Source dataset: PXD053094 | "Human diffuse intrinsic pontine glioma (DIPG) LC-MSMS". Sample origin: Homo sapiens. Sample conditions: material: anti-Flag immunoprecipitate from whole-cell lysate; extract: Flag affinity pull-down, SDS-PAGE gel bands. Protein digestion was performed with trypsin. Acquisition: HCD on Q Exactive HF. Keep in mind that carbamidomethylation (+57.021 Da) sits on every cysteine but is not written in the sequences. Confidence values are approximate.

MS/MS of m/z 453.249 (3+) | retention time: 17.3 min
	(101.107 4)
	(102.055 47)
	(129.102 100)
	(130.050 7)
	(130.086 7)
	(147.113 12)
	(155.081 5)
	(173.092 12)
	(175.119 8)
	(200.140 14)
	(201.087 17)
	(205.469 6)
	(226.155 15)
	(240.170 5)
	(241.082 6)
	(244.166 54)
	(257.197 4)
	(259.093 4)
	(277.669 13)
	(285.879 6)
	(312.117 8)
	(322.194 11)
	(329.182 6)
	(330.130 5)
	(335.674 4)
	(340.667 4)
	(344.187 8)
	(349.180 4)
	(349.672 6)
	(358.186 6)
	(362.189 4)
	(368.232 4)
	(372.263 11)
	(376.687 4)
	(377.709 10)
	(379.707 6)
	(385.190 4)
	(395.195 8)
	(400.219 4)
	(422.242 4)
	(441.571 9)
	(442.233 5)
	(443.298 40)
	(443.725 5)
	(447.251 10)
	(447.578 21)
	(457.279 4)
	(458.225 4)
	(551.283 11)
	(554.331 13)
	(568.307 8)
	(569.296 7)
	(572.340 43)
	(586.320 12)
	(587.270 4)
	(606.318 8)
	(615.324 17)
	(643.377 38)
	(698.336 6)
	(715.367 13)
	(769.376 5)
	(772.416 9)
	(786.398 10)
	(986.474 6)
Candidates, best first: {"KKAEEEAEAKPK": "99%"}
Mods: none | Share of listed intensity explained: 88% | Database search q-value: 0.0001 | From protein: Probable ATP-dependent RNA helicase DDX23 (DDX23, Q9BUQ8) | Neutral mass: 1356.725 Da
Peak identities: {"y1 +K": 147.113, "y2 +P": 244.166, "y3 +K": 372.263, "y4 +A": 443.298, "y5 +E": 572.340, "y6 +A": 643.377, "y6++": 322.194, "y7 +E": 772.416, "y10++ +AEE": 551.283, "y11++ +K": 615.324, "b2 +KK": 257.197, "b2++": 129.102, "b4 +AE": 457.279, "b5 +E": 586.320, "b6 +E": 715.367, "b6++": 358.186, "b7 +A": 786.398, "b8++ +E": 458.225, "b9 +A": 986.474, "b11++ +KP": 606.318, "y1-NH3": 130.086, "y2-H2O": 226.155, "y5-H2O": 554.331, "y5-H2O++": 277.669, "y7-H2O++": 377.709, "y8-H2O++": 442.233, "b2-NH3": 240.170, "b5-H2O": 568.307, "b5-NH3": 569.296, "b6-NH3": 698.336, "b6-H2O++": 349.180, "b6-NH3++": 349.672, "b7-NH3": 769.376, "b7-NH3++": 385.190, "a1": 101.107, "precursor-H2O+++": 447.251, "precursor-NH3+++": 447.578, "int(AE-CO)": 173.092, "int(KA)": 200.140, "int(AE)": 201.087, "int(EE-H2O)": 241.082, "int(EE)": 259.093, "int(AEE-H2O)": 312.117, "int(KAE)": 329.182, "int(AEE)": 330.130, "int(AEAK)": 400.219, "E immonium": 102.055}